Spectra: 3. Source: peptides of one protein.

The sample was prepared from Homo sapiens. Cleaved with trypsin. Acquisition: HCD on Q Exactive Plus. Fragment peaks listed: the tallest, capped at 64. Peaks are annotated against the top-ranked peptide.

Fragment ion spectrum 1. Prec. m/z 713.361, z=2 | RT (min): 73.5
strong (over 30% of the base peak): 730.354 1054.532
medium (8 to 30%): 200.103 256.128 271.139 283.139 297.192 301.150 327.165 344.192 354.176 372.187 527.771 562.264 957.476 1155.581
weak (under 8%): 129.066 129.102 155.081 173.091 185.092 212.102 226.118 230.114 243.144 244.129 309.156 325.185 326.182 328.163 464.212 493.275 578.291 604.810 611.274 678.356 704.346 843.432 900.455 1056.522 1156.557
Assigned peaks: b(2)+ = 129.066 | y(1)-H2O+ = 129.102 | internal PG = 155.081 | internal AT = 173.091 | b(3)+ = 200.103 | internal PGG = 212.102 | internal AAT-H2O = 226.118 | a(4)+ = 243.144 | internal AAT = 244.129 | internal TPG = 256.128 | b(4)+ = 271.139 | internal PGGL = 325.185 | internal ATPG = 327.165 | a(5)+ = 344.192 | b(5)-H2O+ = 354.176 | b(5)+ = 372.187 | internal PGGLPA = 493.275 | y(11)++ = 527.771 | y(5)+ = 562.264 | y(12)++ = 578.291 | y(13)-H2O++ = 604.810 | b(9)-H2O+ = 678.356 | y(7)+ = 730.354 | y(8)+ = 843.432 | y(9)+ = 900.455 | y(10)+ = 957.476 | y(11)+ = 1054.532 | y(12)+ = 1155.581
Match: GAAATPGGLPAPC[+57.0215]ASK
Chance of being right: 99%

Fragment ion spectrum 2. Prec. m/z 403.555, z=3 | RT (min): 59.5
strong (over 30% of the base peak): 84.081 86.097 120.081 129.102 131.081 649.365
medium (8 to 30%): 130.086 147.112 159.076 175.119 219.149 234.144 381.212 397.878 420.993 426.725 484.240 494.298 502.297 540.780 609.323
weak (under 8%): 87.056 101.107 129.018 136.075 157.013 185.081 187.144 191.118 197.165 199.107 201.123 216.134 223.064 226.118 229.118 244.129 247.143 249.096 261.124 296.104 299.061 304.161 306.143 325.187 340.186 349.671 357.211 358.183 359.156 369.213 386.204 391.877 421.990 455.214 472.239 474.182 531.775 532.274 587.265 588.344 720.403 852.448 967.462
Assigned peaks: imm. K-NH3 = 84.081 | imm. L/I = 86.097 | a(1)+ = 101.107 | imm. F = 120.081 | y(1)-H2O+ = 129.102 | y(1)-NH3+ = 130.086 | y(1)+ = 147.112 | y(2)-H2O+ = 216.134 | y(2)+ = 234.144 | b(3)-NH3+ = 340.186 | b(6)-NH3++ = 349.671 | b(3)+ = 357.211 | b(6)++ = 358.183 | internal DDK = 359.156 | y(6)++ = 369.213 | y(3)+ = 381.212 | parent-NH3+++ = 397.878 | y(7)++ = 426.725 | b(4)-NH3+ = 455.214 | b(4)+ = 472.239 | internal DDKD = 474.182 | y(8)++ = 484.240 | y(4)+ = 494.298 | b(9)++ = 531.775 | b(9)++ iso1 = 532.274 | y(9)++ = 540.780 | y(5)+ = 609.323 | y(7)+ = 852.448 | y(8)+ = 967.462
Match: KLDDKDLFSK
Chance of being right: 99%

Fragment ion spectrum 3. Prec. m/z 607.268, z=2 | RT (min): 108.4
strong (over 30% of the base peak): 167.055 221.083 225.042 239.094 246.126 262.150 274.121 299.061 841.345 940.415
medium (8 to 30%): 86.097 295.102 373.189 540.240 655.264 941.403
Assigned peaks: imm. L/I = 86.097 | a(2)+ = 246.126 | y(2)+ = 262.150 | b(2)+ = 274.121 | b(3)+ = 373.189 | y(4)+ = 540.240 | y(5)+ = 655.264 | y(6)+ = 841.345 | y(7)+ = 940.415
Match: C[+57.0215]LVWDYDSR
Chance of being right: 99%

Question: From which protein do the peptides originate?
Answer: Copine-7 (CPNE7, Q9UBL6).

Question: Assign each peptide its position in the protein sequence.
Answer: GAAATPGGLPAPCASK (8-23), KLDDKDLFSK (240-249), CLVWDYDSR (303-311).

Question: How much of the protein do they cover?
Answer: 35 of 633 residues; coverage 6%.